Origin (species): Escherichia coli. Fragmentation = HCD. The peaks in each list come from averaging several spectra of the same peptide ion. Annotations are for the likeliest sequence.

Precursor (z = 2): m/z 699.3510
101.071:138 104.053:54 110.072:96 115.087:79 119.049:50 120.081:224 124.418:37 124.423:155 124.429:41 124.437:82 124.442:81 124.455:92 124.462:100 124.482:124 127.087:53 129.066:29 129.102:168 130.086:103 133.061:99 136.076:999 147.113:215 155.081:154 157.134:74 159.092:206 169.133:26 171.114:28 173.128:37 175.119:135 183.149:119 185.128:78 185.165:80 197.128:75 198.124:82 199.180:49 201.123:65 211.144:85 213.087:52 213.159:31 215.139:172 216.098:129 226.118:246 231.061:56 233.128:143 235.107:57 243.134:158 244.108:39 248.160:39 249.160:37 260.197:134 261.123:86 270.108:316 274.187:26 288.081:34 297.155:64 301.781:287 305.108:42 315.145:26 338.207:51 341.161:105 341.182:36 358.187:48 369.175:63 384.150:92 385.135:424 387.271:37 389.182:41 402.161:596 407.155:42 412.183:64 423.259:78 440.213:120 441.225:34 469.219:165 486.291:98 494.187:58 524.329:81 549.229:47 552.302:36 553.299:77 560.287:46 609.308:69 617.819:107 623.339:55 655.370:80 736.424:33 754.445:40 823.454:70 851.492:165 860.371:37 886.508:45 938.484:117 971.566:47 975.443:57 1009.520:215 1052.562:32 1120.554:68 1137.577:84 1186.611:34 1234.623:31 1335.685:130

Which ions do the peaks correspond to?
y1 (147.113); y2 (260.197); y3 (423.259); y4 (552.302); y5 (623.339); y6 (736.424); y7 (823.454); y8 (938.484); y9 (1009.520); y10 (1137.577); y11 (1234.623); y11++ (617.819); b2 (261.123); b3 (389.182); b9 (975.443); y1-H2O (129.102); y1-NH3 (130.086); y10-NH3 (1120.554); y10-H2O++ (560.287); y11-NH3++ (609.308); a2 (233.128); PQA internal (297.155); QADS internal (402.161); PQAD internal (412.183); immonium Q (101.071); immonium Y (136.076)

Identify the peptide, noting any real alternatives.
YPQADSLAEYLK - 0.99

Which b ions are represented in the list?
b2, b3 and b9.